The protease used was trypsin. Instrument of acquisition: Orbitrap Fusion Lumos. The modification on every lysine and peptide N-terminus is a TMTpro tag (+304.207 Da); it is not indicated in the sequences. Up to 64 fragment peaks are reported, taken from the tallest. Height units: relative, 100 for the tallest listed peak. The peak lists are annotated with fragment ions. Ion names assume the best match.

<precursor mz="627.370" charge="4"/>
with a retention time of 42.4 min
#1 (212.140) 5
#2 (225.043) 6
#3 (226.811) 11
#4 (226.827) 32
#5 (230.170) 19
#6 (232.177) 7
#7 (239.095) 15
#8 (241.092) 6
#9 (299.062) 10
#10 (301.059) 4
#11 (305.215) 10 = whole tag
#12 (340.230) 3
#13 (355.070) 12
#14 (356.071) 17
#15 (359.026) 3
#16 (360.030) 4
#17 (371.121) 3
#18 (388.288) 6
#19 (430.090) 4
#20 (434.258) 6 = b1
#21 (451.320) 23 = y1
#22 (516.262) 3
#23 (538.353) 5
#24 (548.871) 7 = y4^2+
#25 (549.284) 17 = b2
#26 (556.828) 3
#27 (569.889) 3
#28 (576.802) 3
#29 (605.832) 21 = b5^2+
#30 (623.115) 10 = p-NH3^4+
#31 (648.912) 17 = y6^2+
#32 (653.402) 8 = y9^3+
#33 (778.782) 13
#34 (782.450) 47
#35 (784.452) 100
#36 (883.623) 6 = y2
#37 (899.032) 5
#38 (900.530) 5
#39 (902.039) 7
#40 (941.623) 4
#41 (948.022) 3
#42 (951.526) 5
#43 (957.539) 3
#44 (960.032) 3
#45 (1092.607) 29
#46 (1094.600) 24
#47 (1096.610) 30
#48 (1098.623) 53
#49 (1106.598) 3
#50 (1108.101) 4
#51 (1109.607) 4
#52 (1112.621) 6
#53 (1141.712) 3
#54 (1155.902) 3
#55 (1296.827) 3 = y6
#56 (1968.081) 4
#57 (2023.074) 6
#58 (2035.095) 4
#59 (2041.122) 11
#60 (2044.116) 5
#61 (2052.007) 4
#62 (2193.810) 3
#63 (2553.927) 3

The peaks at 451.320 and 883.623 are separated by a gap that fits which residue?
The gap equals 432.303 and corresponds to lysine (K) with a TMTpro tag, which has a residue mass of 432.302.

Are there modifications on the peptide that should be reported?
Modifications to report: none.

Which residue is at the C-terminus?
Lysine, symbol K.

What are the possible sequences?
EDNKDAENVKK
ID confidence: high

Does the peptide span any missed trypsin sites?
2, C-terminal to K4 and K10.

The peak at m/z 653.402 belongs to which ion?
The signal at m/z 653.402 is annotated y9^3+: the last 9 residues (NKDAENVKK), charge 3+.

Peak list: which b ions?
b1, b2 and b5.